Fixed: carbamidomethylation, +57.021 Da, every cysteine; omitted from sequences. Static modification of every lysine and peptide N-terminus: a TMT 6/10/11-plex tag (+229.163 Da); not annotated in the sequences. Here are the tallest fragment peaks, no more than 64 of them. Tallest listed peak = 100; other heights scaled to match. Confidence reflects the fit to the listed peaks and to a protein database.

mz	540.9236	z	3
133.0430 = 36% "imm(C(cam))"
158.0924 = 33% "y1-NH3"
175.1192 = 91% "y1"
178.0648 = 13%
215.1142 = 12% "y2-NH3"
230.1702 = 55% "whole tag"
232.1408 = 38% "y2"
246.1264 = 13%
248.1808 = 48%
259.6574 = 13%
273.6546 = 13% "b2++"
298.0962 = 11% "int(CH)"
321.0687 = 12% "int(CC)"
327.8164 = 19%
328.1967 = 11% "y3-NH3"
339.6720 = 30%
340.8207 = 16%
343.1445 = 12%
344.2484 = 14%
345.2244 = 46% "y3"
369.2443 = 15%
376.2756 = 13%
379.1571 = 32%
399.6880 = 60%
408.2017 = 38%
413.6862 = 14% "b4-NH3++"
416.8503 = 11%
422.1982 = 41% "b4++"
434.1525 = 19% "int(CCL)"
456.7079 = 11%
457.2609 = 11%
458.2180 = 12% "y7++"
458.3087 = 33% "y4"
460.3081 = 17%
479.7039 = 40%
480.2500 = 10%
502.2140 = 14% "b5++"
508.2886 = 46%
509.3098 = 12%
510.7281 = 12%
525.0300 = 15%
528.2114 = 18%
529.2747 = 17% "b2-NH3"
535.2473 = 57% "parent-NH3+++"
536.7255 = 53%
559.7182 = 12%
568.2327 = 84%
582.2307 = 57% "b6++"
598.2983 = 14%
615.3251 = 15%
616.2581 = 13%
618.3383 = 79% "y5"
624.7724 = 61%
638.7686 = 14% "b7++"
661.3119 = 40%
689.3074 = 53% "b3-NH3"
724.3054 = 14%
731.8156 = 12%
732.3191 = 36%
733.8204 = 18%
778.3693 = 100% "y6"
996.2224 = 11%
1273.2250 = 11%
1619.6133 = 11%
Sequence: RCCHCCLLGR, high
Modified residues: only the fixed ones
Calculated monoisotopic mass: 1619.7468 Da
Precursor mass error: +1.3 ppm
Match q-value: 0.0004
Source protein: Fibulin-1 (FBLN1, P23142)
Taxon: Homo sapiens
Stretches of unproven order: R1-C2

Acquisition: The biological material was derived from Homo sapiens. Sample conditions: material: lung tissue; clinical group: never-smoker lung adenocarcinoma without EGFR or ALK alteration; extract: tryptic peptides, high-pH reversed-phase fraction, global proteome; fraction: 16. Protein cleavage by trypsin. Note that the data were acquired on Q Exactive with HCD fragmentation.